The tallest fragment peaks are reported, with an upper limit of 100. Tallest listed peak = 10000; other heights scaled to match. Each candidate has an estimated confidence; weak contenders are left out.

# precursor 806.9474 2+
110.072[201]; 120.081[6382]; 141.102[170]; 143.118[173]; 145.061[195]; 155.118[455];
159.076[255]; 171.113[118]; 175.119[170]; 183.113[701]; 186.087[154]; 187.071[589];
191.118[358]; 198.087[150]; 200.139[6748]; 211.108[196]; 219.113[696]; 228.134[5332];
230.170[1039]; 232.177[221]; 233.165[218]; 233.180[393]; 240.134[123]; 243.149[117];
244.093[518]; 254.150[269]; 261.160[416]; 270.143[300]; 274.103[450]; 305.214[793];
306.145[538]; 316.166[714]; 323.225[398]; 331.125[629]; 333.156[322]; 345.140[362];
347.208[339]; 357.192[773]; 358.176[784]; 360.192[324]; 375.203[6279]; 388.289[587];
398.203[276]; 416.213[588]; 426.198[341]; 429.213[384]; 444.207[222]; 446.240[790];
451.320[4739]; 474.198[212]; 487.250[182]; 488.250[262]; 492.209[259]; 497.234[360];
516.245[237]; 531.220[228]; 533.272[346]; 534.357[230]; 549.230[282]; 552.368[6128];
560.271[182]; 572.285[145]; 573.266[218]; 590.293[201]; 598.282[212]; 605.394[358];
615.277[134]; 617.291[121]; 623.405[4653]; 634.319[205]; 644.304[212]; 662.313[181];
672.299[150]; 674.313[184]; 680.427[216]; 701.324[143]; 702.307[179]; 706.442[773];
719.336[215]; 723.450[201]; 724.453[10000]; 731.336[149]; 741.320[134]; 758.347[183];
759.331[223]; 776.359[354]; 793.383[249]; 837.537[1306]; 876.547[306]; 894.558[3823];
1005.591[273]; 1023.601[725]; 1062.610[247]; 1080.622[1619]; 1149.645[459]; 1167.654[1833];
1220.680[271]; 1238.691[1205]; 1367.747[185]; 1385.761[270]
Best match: NLFASGEGITATK(tmtpro), 0.99
Modifications: a TMTpro tag on K13 | Chemical formula: C65[13C]7H118N16[15N]2O23 | Theoretical neutral mass: 1611.8793 Da | Protein's organism: Python bivittatus | Order not fixed by the main ion series: N1-L2
Peak assignments:
- y_1, 451.320
- y_2, 552.368
- y_3, 623.405
- y_4, 724.453
- y_5, 837.537
- y_6, 894.558
- y_7, 1023.601
- y_8, 1080.622
- y_9, 1167.654
- y_10, 1238.691
- y_11, 1385.761
- b_2, 228.134
- b_3, 375.203
- b_4, 446.240
- b_5, 533.272
- b_6, 590.293
- b_7, 719.336
- b_8, 776.359
- y_2-H2O, 534.357
- y_3-H2O, 605.394
- y_4-H2O, 706.442
- y_6-H2O, 876.547
- y_7-H2O, 1005.591
- y_8-H2O, 1062.610
- y_9-H2O, 1149.645
- y_10-H2O, 1220.680
- y_11-H2O, 1367.747
- b_2-NH3, 211.108
- b_3-H2O, 357.192
- b_3-NH3, 358.176
- b_4-NH3, 429.213
- b_5-NH3, 516.245
- b_6-H2O, 572.285
- b_6-NH3, 573.266
- b_7-H2O, 701.324
- b_7-NH3, 702.307
- b_8-H2O, 758.347
- b_8-NH3, 759.331
- a_2, 200.139
- a_3, 347.208
- internal GI-CO, 143.118
- internal SG, 145.061
- internal AS, 159.076
- internal GI, 171.113
- internal GE, 187.071
- internal FA-CO, 191.118
- internal FA, 219.113
- internal LF-CO, 233.165
- internal GEG, 244.093
- internal LF, 261.160
- internal SGE, 274.103
- internal FAS, 306.145
- internal SGEG, 331.125
- internal ASGE, 345.140
- imm. F, 120.081
- tag ion, 305.214

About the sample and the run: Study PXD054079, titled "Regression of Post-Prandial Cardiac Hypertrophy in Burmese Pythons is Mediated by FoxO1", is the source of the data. Species of origin: Python bivittatus. Sample details: material: heart ventricle tissue; mixed: pooled feeding timepoints (TMT multiplex). The proteins underwent trypsin digestion. Source instrument: Q Exactive HF-X. Fragment peaks have been charge-reduced to 1+ wherever their charge could be determined.